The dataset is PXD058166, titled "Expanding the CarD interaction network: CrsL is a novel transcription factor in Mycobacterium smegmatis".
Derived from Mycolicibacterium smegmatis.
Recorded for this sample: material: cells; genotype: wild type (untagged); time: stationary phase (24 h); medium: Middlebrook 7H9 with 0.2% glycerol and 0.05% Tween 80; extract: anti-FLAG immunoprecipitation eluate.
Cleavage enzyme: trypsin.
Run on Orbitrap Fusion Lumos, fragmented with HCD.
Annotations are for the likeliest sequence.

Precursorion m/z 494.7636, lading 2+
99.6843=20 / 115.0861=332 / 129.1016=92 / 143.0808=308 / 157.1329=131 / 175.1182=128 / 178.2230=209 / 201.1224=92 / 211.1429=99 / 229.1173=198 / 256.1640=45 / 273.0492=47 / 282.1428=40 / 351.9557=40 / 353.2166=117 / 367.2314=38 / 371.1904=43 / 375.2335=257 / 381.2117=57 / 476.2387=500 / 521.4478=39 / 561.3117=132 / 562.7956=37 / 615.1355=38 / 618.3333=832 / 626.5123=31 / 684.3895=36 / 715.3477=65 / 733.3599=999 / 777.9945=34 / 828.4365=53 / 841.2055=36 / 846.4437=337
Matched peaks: 115.0861 a2, 143.0808 b2, 175.1182 y1, 201.1224 int(TV), 229.1173 int(LD), 256.1640 b3, 371.1904 b4, 375.2335 y3, 561.3117 y4, 618.3333 y5, 733.3599 y6, 828.4365 y7-18, 846.4437 y7
Assignment: AALDGWTVR
How sure: 99%
Modifications: none | Formula: C44H69N13O13 | Backbone bonds with an ion: 6 of 8 | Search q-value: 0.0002 | From protein: glycine oxidase (thiO, I7F6N2) | Organism: Mycolicibacterium smegmatis | Precursor neutral mass: 987.513 Da | Stretches of unproven order: T7-V8